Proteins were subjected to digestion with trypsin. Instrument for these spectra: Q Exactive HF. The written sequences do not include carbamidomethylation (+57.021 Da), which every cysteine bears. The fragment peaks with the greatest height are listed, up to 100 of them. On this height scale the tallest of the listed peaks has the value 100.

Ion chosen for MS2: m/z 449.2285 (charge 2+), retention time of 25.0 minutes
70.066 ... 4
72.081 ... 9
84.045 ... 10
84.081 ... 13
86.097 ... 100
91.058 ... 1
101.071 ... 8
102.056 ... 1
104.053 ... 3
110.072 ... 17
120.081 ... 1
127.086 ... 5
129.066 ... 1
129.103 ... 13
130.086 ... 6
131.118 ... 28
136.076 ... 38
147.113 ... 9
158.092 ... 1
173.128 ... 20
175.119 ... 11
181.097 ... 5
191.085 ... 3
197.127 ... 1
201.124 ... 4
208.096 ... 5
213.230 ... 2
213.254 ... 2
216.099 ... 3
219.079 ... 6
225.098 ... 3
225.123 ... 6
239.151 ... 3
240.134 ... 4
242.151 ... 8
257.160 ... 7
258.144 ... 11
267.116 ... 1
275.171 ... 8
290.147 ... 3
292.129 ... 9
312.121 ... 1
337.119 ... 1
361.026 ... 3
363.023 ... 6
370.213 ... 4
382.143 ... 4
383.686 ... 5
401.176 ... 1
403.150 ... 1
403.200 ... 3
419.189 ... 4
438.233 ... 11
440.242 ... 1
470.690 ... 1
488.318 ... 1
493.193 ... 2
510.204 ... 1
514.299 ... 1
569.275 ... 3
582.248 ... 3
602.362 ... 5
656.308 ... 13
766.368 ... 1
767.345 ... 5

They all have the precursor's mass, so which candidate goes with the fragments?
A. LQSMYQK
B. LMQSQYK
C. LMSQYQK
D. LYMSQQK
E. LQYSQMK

Best fit: A
b and y ions matched in the spectrum: 6 for A, 2 for B, 3 for C, 2 for D and 3 for E.

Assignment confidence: very high, 98%
Peak labels: 147.113 y1 +K; 275.171 y2 +Q; 438.233 y3 +Y; 569.275 y4 +M; 656.308 y5 +S; 242.151 b2 +LQ; 129.103 y1-H2O; 130.086 y1-NH3; 257.160 y2-H2O; 258.144 y2-NH3; 767.345 y6-NH3; 383.686 y6-H2O^2+; 225.123 b2-NH3; 191.085 int. SM-CO; 216.099 int. QS; 219.079 int. SM; 292.129 int. YQ; 382.143 int. SMY; 510.204 int. QSMY; 84.045 Imm-Q-NH3; 84.081 Imm-K-NH3; 86.097 Imm-L/I; 101.071 Imm-Q; 104.053 Imm-M; 136.076 Imm-Y